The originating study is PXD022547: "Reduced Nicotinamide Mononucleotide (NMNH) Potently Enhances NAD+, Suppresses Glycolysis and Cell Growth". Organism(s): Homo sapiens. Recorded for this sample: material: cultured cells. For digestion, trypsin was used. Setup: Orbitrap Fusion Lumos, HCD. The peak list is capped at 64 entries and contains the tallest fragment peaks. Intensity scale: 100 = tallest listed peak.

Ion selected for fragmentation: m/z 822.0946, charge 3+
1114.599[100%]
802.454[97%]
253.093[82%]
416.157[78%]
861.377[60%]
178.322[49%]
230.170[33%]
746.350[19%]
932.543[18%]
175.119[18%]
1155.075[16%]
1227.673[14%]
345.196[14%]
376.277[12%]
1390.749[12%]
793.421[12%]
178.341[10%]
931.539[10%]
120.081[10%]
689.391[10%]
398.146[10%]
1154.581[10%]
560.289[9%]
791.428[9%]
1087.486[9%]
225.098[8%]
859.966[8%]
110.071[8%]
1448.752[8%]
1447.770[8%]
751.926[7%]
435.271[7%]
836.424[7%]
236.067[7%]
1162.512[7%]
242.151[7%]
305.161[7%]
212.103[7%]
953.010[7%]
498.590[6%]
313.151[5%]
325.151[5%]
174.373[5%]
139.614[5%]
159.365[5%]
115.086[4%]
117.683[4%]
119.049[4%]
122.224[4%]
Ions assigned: 120.081 is imm(F) | 175.119 is y1 | 230.170 is intact tag | 305.161 is y2-NH3 | 345.196 is b1 | 435.271 is y3 | 560.289 is b3 | 746.350 is b5 | 793.421 is y6 | 802.454 is y11++ | 836.424 is b11++ | 859.966 is y12++ | 861.377 is b6
Best match: [+229.1629]-DSQADDPENIK[+229.1629]TQELFR
Reliability: near certain, 99%
Mods: a TMT 6/10/11-plex tag on the N-terminus and a TMT 6/10/11-plex tag on K11
Molecular formula: C100[13C]8H172N26[15N]2O37
Calculated monoisotopic mass: 2463.2647 Da
Precursor mass error: -1.1 ppm
Backbone bonds with an ion: 7 of 16
From protein: Eukaryotic translation initiation factor 4 gamma 3 (EIF4G3, O43432)
Location: 740-756
Protein's organism: Homo sapiens